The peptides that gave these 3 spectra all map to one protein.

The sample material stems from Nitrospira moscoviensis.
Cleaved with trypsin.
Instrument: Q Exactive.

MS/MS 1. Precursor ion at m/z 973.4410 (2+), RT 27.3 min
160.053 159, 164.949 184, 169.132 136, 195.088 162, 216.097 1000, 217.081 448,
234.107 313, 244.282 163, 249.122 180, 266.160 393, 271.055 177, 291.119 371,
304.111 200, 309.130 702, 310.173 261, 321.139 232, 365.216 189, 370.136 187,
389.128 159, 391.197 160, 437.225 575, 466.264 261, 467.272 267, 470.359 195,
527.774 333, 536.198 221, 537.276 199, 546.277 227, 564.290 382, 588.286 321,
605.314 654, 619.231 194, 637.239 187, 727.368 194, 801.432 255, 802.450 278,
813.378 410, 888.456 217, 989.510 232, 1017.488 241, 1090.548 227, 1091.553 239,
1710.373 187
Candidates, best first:
* NGHKPAPVSTTFTDGDSQS | 99%
Fragment matches:
- int GH, 195.088
- y2-H2O, 216.097
- y2-NH3, 217.081
- y2, 234.107
- int TF, 249.122
- int HK, 266.160
- b3-H2O, 291.119
- y3-NH3, 304.111
- b3, 309.130
- y3, 321.139
- int PAPV, 365.216
- int TDGD, 389.128
- b4, 437.225
- b11-NH3++, 537.276
- b6-NH3, 588.286
- b6, 605.314
- b14++, 727.368
- b8, 801.432
- b16++, 813.378
- b9, 888.456
- b10, 989.510
- b11, 1090.548
- b11 13C, 1091.553

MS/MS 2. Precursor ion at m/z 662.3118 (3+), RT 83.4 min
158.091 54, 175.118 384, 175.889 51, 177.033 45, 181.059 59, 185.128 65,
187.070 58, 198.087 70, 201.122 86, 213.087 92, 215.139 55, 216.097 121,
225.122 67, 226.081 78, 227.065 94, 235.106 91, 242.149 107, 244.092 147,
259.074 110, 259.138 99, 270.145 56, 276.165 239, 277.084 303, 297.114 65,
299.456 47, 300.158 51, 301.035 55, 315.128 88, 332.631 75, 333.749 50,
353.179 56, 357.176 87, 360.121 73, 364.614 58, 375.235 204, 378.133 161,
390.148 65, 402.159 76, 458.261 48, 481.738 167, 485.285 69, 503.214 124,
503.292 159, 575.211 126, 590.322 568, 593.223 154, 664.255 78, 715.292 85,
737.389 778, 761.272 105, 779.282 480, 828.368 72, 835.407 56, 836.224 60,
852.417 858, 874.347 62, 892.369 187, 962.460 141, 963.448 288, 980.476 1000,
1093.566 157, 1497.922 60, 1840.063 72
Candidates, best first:
* M(ox)ETSQADLLQDFSQVTR | 99%
Fragment matches:
- y1-NH3, 158.091
- y1, 175.118
- int AD, 187.070
- int SQ-H2O, 198.087
- int VT, 201.122
- b2-CH4SO, 213.087
- int SQ, 216.097
- int FS, 235.106
- int LQ, 242.149
- int QD, 244.092
- b2-H2O, 259.074
- y2-NH3, 259.138
- y2, 276.165
- b2, 277.084
- int QAD, 315.128
- int LQD, 357.176
- b3-H2O, 360.121
- y3, 375.235
- b3, 378.133
- int SQAD, 402.159
- y8-H2O++, 481.738
- y4-H2O, 485.285
- y4, 503.292
- b5-H2O, 575.211
- y5, 590.322
- b5, 593.223
- b6, 664.255
- y6, 737.389
- b7-H2O, 761.272
- b7, 779.282
- b8-CH4SO, 828.368
- y7-NH3, 835.407
- y7, 852.417
- b8-H2O, 874.347
- b8, 892.369
- y8-H2O, 962.460
- y8-NH3, 963.448
- y8, 980.476
- y9, 1093.566

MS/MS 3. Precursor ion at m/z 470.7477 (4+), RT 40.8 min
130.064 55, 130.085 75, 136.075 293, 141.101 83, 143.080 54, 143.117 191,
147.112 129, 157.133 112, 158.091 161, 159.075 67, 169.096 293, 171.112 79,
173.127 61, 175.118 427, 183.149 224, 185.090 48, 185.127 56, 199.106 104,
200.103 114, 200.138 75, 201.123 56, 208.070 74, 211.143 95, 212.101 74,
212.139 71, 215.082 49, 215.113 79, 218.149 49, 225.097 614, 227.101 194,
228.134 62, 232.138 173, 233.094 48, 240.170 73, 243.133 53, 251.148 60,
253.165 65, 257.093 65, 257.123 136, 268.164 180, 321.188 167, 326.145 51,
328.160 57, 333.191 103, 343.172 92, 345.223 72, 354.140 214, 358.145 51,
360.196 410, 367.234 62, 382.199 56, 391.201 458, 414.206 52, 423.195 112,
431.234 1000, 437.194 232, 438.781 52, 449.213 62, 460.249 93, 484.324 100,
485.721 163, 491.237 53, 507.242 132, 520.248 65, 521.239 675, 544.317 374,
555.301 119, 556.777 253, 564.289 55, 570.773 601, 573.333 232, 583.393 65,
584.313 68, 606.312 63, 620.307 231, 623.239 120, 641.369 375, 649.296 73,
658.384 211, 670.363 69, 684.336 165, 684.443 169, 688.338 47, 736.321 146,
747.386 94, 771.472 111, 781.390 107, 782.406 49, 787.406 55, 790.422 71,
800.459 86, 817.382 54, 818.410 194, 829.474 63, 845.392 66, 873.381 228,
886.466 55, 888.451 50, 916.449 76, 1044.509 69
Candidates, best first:
* SHEGPDLHPAVVPLAQGR | 99%
Fragment matches:
- int PA-CO, 141.101
- int AV-CO, 143.117
- int LA-CO, 157.133
- y1-NH3, 158.091
- int PA, 169.096
- int AV, 171.112
- y1, 175.118
- int PL-CO, 183.149
- int LA, 185.127
- int AQ, 200.103
- int PL, 211.143
- y2-NH3, 215.113
- b2, 225.097
- y2, 232.138
- int LH, 251.148
- int AQG, 257.123
- int PAV, 268.164
- y6++, 321.188
- a3, 326.145
- y3-NH3, 343.172
- b3, 354.140
- y3, 360.196
- int PAVV, 367.234
- y4-NH3, 414.206
- y4, 431.234
- b8++, 437.194
- b9++, 485.721
- b10++, 521.239
- y5, 544.317
- b11++, 570.773
- b12++, 620.307
- b6, 623.239
- y6, 641.369
- b7, 736.321
- a8, 845.392
- b8, 873.381
- y17-NH3++, 888.451

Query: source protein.
Uncharacterized protein (NITMOv2_4574, A0A0K2GK18).

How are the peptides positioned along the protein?
METSQADLLQDFSQVTR (1-17), SHEGPDLHPAVVPLAQGR (147-164), NGHKPAPVSTTFTDGDSQS (227-245).

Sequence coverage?
Out of 245 residues, 54; that is 22%.